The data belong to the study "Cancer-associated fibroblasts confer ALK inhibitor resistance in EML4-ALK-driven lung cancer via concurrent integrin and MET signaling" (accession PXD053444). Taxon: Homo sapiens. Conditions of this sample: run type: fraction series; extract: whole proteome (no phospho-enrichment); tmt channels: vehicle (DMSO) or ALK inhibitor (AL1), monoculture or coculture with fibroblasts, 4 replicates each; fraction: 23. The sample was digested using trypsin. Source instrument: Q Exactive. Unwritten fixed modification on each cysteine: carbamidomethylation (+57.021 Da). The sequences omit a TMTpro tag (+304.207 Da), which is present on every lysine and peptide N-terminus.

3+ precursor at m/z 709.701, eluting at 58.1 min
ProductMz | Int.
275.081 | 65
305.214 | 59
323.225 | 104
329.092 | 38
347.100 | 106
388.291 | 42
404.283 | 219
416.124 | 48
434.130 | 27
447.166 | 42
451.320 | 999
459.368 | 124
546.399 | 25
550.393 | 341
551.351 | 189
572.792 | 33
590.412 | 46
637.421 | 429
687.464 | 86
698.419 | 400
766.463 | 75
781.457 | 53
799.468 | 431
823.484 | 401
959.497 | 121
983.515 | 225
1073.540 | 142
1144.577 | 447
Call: VFFTCNACGESVK
Conf.: very strong
Other candidates: -
Formula: C81[13C]14H149N19[15N]4O27S2 | Explained intensity: 90% | Backbone bonds with an ion: 12 of 12 | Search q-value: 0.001 | Protein match: Cell growth-regulating nucleolar protein (LYAR, Q9NX58) | Position in protein: 2-14 | Measured neutral mass: 2126.081 Da
Interpreted peaks: internal CN at 275.081, tag ion at 305.214, internal CGE-H2O at 329.092, internal CGE at 347.100, b1 at 404.283, internal TCNA at 447.166, y1 at 451.320, y2 at 550.393, b2 at 551.351, y3 at 637.421, b3 at 698.419, y4 at 766.463, b4-H2O at 781.457, b4 at 799.468, y5 at 823.484, b5 at 959.497, y6 at 983.515, b6 at 1073.540, b7 at 1144.577